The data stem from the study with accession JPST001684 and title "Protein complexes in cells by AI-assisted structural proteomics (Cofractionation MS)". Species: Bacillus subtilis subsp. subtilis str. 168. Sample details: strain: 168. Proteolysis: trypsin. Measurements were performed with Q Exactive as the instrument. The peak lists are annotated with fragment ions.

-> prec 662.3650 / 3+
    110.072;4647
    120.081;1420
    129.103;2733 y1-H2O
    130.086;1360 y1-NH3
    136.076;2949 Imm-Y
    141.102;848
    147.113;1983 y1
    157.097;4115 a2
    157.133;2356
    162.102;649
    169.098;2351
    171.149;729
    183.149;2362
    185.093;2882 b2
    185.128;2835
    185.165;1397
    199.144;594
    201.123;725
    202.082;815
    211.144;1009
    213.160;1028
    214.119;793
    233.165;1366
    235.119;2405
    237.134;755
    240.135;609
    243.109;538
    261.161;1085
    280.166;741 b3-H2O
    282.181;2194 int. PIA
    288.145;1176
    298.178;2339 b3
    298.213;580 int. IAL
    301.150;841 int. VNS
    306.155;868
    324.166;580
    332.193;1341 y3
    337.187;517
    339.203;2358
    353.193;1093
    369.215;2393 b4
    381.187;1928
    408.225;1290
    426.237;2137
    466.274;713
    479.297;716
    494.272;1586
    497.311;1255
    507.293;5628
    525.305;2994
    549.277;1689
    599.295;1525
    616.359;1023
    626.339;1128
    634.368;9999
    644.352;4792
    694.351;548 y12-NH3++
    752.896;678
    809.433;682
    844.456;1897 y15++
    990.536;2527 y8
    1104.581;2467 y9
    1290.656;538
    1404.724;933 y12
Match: SPIALVNSVNPYRIEGQK
Estimated probability: 99%
Molecular formula: C88H145N25O27
Mass error: -0.5 ppm
Share of listed intensity explained: 31%
Backbone bonds with an ion: 8 of 17
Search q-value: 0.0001
Species: Bacillus subtilis
Precursor neutral mass: 1984.073 Da